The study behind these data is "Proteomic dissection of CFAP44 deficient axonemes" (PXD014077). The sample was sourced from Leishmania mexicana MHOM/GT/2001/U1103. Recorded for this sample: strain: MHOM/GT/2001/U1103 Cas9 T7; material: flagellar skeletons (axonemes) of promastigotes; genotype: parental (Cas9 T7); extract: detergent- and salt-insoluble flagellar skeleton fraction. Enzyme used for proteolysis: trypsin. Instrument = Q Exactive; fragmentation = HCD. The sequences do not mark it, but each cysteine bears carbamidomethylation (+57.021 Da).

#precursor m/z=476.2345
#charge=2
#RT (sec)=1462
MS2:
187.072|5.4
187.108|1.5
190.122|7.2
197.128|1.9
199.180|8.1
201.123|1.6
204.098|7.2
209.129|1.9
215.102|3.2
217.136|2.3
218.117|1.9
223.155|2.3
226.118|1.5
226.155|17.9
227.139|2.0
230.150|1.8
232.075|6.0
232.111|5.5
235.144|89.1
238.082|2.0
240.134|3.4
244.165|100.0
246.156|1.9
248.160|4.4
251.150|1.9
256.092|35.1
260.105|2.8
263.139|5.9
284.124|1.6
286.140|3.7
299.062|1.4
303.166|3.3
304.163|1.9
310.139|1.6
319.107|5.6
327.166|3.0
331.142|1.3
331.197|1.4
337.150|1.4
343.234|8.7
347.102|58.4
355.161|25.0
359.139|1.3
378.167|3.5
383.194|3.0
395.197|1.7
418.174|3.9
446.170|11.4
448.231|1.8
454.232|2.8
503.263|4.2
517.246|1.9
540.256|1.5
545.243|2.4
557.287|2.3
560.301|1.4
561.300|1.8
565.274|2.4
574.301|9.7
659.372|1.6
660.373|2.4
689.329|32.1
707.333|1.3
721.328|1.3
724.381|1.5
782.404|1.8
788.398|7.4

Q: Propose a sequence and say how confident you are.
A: YVDACVPK
ID confidence: 99%
Other contenders: none close

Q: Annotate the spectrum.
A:
mz,ion
244.17,y2
235.14,a2
347.10,DAC internal
689.33,y6
226.16,y2-H2O
446.17,VDAC internal
574.30,y5
343.23,y3
788.40,y7
232.08,AC internal
263.14,b2
232.11,CV-CO internal
187.07,DA internal
503.26,y4
286.14,VDA internal
378.17,b3
215.10,VD internal
260.11,CV internal
227.14,y2-NH3
197.13,VP internal
187.11,VD-CO internal
331.14,ACV internal

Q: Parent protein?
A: Paraflagellar rod protein (LMXM_07_0310, E9AL41), residues 535 to 542.

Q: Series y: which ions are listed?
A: y2, y3, y4, y5, y6 and y7.

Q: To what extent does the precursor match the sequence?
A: The error is +1.4 ppm, given a calculated m/z of 476.2339.

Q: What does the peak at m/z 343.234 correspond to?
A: At m/z 343.234: y3, corresponding to the last 3 residues (VPK), charge 1+.